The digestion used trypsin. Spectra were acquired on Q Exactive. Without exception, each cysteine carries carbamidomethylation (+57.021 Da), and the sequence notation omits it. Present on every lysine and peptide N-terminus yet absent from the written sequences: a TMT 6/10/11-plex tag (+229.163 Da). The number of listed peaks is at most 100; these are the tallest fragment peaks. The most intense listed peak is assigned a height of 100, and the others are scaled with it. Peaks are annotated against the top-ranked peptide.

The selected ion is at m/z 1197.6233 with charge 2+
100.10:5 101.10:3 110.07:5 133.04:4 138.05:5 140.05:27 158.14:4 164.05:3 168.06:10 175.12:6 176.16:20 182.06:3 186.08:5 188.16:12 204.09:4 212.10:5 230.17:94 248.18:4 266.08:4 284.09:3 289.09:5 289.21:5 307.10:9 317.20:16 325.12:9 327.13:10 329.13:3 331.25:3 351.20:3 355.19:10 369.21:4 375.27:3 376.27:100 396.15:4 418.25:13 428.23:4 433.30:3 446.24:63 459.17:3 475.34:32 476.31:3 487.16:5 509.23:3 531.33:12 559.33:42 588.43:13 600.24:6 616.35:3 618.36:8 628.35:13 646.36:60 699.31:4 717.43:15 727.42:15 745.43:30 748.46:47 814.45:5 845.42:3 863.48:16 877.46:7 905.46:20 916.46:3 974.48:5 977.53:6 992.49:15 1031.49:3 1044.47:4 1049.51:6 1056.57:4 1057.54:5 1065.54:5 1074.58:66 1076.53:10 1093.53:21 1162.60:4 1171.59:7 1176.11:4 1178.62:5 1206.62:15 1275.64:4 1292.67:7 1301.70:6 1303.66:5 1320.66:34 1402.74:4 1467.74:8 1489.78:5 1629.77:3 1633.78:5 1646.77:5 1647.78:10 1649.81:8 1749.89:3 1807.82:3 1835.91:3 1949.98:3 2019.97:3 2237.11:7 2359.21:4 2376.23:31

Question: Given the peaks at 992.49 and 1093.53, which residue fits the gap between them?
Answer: The separation is 101.04, consistent with threonine (T) at residue mass 101.05.

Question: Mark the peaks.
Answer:
- y1, 376.27
- whole tag, 230.17
- y7, 1074.58
- b2, 446.24
- b4, 646.36
- y4, 748.46
- b3, 559.33
- b10, 1320.66
- y2, 475.34
- b5, 745.43
- b8, 1093.53
- b6, 905.46
- b1, 317.20
- y5, 863.48
- a5, 717.43
- b7, 992.49
- b5-H2O, 727.42
- b9, 1206.62
- y3, 588.43
- a2, 418.25
- b4-H2O, 628.35
- a3, 531.33
- internal PND, 327.13
- y12, 1649.81
- a4, 618.36
- a10, 1292.67
- y8-NH3, 1171.59
- a6, 877.46
- internal PNDCL, 600.24
- y9, 1301.70
- y6, 977.53
- a1, 289.21
- a8, 1065.54
- y11, 1489.78
- internal PNDC, 487.16
- internal NP, 212.10
- a9, 1178.62
- b13, 1646.77
- b7-H2O, 974.48
- y7-NH3, 1057.54
- C(cam) immonium, 133.04
- y10, 1402.74
- y7-H2O, 1056.57
- b2-H2O, 428.23
- internal PNDCLV, 699.31
- y14, 1835.91

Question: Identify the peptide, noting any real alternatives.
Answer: SELSVCSTLNPNDCLVK
Confidence: near certain

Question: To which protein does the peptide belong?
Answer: Fibronectin type-III domain-containing protein (NEMVEDRAFT_v1g242265, A7S1W3), residues 4665 to 4681.

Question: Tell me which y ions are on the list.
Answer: y1, y2, y3, y4, y5, y6, y7, y9, y10, y11, y12 and y14.

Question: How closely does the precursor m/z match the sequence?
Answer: Error in ppm: -0.7 (calculated m/z 1197.6241).

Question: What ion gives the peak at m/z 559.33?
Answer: Identity of m/z 559.33: b3 - the first 3 residues (SEL), charge 1+.